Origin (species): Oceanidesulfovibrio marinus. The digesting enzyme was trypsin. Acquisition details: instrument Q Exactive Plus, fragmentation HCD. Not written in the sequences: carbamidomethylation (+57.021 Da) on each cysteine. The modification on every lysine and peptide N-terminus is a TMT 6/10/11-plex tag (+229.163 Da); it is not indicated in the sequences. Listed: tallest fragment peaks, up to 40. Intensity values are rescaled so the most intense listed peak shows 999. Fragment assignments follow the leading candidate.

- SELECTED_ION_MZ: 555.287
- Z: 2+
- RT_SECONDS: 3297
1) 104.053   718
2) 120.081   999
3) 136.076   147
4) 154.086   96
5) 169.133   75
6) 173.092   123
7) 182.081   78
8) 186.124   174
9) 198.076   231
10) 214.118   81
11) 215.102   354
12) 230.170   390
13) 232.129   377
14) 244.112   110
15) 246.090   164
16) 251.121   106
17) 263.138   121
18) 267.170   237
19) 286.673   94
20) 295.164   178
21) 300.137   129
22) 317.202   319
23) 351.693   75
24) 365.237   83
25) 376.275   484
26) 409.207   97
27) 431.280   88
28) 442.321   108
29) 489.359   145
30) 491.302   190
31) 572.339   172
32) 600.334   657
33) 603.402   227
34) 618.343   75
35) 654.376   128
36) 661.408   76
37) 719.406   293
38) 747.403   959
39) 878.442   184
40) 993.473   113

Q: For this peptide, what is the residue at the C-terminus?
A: The residue is valine (V).

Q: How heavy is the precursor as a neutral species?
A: The neutral mass is 1108.559 Da, from (m/z − 1.00728) × 2.

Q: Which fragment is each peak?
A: 232.13 -> y2 +NV; 317.20 -> b1 +S; 600.33 -> b3 +PW; 747.40 -> b4 +F; 878.44 -> b5 +M; 214.12 -> y2-H2O; 215.10 -> y2-NH3; 572.34 -> a3; 719.41 -> a4; 246.09 -> internal MN; 104.05 -> imm. M; 120.08 -> imm. F; 230.17 -> cleaved tag

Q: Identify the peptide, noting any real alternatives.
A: SPWFMNV - 85%

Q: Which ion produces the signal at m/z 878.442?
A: The peak at m/z 878.442 is the ion b5, which here means the first 5 residues (SPWFM), charge 1+.

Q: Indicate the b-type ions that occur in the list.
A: b1, b3, b4 and b5.

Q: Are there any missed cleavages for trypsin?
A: There are none.

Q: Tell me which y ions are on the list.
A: y2.